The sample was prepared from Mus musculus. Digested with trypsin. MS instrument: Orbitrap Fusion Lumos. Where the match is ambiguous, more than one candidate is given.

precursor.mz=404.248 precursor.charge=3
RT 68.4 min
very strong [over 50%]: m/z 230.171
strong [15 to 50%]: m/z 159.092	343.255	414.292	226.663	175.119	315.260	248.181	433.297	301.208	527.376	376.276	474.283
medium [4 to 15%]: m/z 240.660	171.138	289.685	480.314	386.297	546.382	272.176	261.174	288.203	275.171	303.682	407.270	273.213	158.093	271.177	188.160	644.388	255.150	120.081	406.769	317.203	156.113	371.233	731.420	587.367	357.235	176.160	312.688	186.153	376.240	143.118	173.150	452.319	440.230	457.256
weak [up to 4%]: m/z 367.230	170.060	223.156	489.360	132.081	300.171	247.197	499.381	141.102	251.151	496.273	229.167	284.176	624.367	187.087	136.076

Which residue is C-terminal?
Arginine (R).

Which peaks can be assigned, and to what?
y1 = 175.12 | y2 = 288.20 | y3 = 474.28 | y4 = 587.37 | y5 = 644.39 | y6 = 731.42 | b1 = 343.26 | b2 = 480.31 | b2^2+ = 240.66 | b3^2+ = 284.18 | b4 = 624.37 | b4^2+ = 312.69 | y1-17 = 158.09 | y2-17 = 271.18 | y3-17 = 457.26 | b3-18^2+ = 275.17 | b4-18^2+ = 303.68 | a1 = 315.26 | a2 = 452.32 | immonium W = 159.09 | cleaved tag = 230.17

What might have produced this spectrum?
[TMT6plex]-LHSGLWLR - 99%

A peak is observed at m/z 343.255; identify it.
At m/z 343.255: b1, corresponding to the first residue (L), charge 1+.

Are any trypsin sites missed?
No, none.